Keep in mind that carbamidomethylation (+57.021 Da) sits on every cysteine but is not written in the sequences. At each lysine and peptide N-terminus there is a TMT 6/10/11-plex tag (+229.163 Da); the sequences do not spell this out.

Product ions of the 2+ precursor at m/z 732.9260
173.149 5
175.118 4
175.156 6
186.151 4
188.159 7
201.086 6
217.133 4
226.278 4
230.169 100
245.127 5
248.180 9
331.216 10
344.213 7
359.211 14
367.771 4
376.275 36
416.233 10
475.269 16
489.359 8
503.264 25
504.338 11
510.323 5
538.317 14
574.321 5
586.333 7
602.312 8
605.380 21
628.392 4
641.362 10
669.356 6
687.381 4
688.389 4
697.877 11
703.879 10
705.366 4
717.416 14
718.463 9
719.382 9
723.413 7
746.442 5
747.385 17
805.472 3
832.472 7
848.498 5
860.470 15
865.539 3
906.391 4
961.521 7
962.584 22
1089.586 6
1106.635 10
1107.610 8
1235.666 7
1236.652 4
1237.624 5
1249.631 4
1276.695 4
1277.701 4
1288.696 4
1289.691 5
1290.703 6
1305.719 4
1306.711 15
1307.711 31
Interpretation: EGSPFLTQK
Match confidence: secure
Could also be: nothing close
Elemental formula: C61[13C]8H111N13[15N]2O19; Share of listed intensity explained: 52%; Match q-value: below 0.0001; Species: Homo sapiens; Precursor neutral mass: 1463.837 Da
Peaks accounted for: {"intact tag": 230.169, "y1": 376.275, "b3": 503.264, "y6": 962.584, "y3": 605.380, "b5": 747.385, "a3": 475.269, "b6": 860.470, "b1": 359.211, "y2": 504.338, "y8": 1106.635, "b2": 416.233, "a1": 331.216, "y4": 718.463, "b7": 961.521, "a6": 832.472, "y5-NH3": 848.498, "y5": 865.539}

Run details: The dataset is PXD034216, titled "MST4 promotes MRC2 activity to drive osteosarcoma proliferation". The biological source of the sample is Homo sapiens. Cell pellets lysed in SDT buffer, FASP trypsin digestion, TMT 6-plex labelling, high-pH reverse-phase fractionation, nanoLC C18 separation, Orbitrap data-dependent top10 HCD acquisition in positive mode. The peptides result from digestion with trypsin. Recorded with HCD fragmentation (instrument: Orbitrap Fusion).